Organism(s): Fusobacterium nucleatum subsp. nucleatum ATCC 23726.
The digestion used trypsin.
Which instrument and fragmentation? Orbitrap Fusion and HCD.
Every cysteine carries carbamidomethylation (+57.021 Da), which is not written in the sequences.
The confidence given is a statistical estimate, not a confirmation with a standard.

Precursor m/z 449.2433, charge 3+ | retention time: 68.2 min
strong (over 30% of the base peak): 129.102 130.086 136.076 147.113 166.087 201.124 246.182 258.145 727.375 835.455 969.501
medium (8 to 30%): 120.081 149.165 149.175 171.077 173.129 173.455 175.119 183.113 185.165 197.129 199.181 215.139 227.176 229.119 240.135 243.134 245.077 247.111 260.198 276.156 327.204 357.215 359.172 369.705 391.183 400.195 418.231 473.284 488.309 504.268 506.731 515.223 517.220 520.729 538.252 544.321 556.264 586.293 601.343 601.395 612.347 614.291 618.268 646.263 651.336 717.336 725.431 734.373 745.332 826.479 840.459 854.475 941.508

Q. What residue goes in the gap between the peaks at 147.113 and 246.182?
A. The spacing of 99.069 matches valine (V), whose residue mass is 99.068.

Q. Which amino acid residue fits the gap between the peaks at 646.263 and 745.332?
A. It works out to 99.069, which fits valine (V) (residue mass 99.068).

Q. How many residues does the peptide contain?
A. 11 amino acid residues.

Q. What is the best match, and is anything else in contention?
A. MDNREVLLEVK, very strong

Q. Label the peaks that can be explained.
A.
* 129.102 = y_1-18
* 147.113 = y_1
* 130.086 = y_1-17
* 246.182 = y_2
* 646.263 = b_5
* 357.215 = y_3-18
* 745.332 = b_6
* 488.309 = y_4
* 717.336 = a_6
* 515.223 = internal DNRE
* 618.268 = a_5
* 400.195 = internal NRE
* 601.395 = y_5
* 517.220 = b_4

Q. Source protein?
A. ABC transporter, ATP-binding protein (macB, D5RCB2), residues 1 to 11.

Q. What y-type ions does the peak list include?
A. y1, y2, y4 and y5.

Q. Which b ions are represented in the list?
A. b4, b5 and b6.